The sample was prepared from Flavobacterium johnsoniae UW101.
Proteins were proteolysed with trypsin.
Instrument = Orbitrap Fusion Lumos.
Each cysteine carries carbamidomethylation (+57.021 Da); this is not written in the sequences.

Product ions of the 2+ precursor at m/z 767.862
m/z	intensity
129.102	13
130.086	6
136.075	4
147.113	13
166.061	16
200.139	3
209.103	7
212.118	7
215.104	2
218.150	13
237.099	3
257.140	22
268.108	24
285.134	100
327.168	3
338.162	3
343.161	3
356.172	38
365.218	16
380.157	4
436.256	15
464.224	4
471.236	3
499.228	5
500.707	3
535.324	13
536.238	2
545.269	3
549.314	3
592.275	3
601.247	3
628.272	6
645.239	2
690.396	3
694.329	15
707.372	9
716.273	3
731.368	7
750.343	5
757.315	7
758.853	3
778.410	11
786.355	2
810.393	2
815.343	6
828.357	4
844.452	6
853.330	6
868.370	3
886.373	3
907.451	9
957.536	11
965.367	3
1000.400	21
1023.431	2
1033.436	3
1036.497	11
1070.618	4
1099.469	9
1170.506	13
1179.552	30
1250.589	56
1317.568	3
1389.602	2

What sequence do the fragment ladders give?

Given a precursor m/z of 767.862 and a charge of 2+, the neutral mass equals 1533.709 Da.

Here is the y series, read from the C-terminus and starting from water plus a proton (19.018):
y1 147.113: +128.095 = K
y2 218.150: +71.037 = A
y3 365.218: +147.068 = F
y4 436.256: +71.038 = A
y5 535.324: +99.068 = V
y7 707.372: +172.048 = a gap that could be D + G
y8 778.410: +71.038 = A
y9 907.451: +129.041 = E
y10 1036.497: +129.046 = E
y11 1179.552: +143.055 = E(+14.02)
y12 1250.589: +71.037 = A
MH+ minus the last y ion: 284.13 = a gap that could be F + H

The b-ion series, read from the N-terminus, with a start of 1.007 (one proton):
b2 285.134: +284.127 = a gap that could be F + H
b3 356.172: +71.038 = A
b4 499.228: +143.056 = E(+14.02)
b5 628.272: +129.044 = E
b6 757.315: +129.043 = E
b7 828.357: +71.042 = A
b9 1000.400: +172.043 = a gap that could be D + G
b10 1099.469: +99.069 = V
b11 1170.506: +71.037 = A
b12 1317.568: +147.062 = F
MH+ less water exceeds the last b ion by 199.14, corresponding to a gap that could be A + K

What the steps support is <gap 284.127>AE[+14.0157]EEA<gap 172.043>VAFAK; they leave the rest open.

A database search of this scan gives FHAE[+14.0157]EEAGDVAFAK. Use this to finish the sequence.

- FH: calculated 284.127, observed 284.127
- GD: calculated 172.048, observed 172.043
Total: 1533.710 Da calculated, 1533.709 Da from the precursor.

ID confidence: 0.90
Assignments: 129.102 -> y1-H2O, 130.086 -> y1-NH3, 147.113 -> y1, 200.139 -> y2-H2O, 209.103 -> internal HA, 215.104 -> internal AE[+14.0157], 218.150 -> y2, 257.140 -> a2, 285.134 -> b2, 338.162 -> b3-H2O, 343.161 -> internal AGDV, 356.172 -> b3, 365.218 -> y3, 436.256 -> y4, 471.236 -> a4, 499.228 -> b4, 500.707 -> b9++, 535.324 -> y5, 628.272 -> b5, 694.329 -> y13++, 707.372 -> y7, 757.315 -> b6, 758.853 -> parent-H2O++, 778.410 -> y8, 828.357 -> b7, 907.451 -> y9, 1000.400 -> b9, 1036.497 -> y10, 1099.469 -> b10, 1170.506 -> b11, 1179.552 -> y11, 1250.589 -> y12, 1317.568 -> b12